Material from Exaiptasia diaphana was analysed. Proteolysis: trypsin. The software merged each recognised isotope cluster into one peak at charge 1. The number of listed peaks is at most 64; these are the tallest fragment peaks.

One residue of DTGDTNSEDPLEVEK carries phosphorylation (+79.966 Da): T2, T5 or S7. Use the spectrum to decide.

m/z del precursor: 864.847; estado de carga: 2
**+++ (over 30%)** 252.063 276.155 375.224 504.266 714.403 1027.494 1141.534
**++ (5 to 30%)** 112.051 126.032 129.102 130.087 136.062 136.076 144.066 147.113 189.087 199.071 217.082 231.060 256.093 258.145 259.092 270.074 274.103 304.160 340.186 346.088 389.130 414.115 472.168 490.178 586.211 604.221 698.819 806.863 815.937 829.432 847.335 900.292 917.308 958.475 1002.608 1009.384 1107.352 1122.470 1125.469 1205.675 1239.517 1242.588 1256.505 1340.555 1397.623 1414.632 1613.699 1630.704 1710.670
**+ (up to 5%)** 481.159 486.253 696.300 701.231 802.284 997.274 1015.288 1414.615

Ion(s) b(5) at 490.178, y(9) at 1125.469 and y(10) at 1239.517: match for S7, no match for T5. The assignment to S7 agrees with b(2) at 217.082, b(5) at 490.178 and y(9) at 1125.469, while the assignment to T2 does not. The site is S7, that is, DTGDTNS[+79.9663]EDPLEVEK.

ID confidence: confident
Fragment assignments:
ion	m/z
y(1)	147.113
y(2)	276.155
y(3)	375.224
y(4)	504.266
y(6)	714.403
y(7)	829.432
y(8)	958.475
y(9)	1125.469
y(10)	1239.517
y(11)	1340.555
b(2)	217.082
b(3)	274.103
b(4)	389.130
b(5)	490.178
b(6)	604.221
b(9)	1015.288
y(1)-18	129.102
y(1)-17	130.087
y(2)-18	258.145
y(4)-18	486.253
y(9)-98	1027.494
y(10)-98	1141.534
y(11)-98	1242.588
y(13)-98	1414.632
b(2)-18	199.071
b(3)-18	256.093
b(5)-18	472.168
b(6)-18	586.211
b(8)-98	802.284
b(9)-98	917.308
b(9)-18	997.274
a(2)	189.087
PLE internal	340.186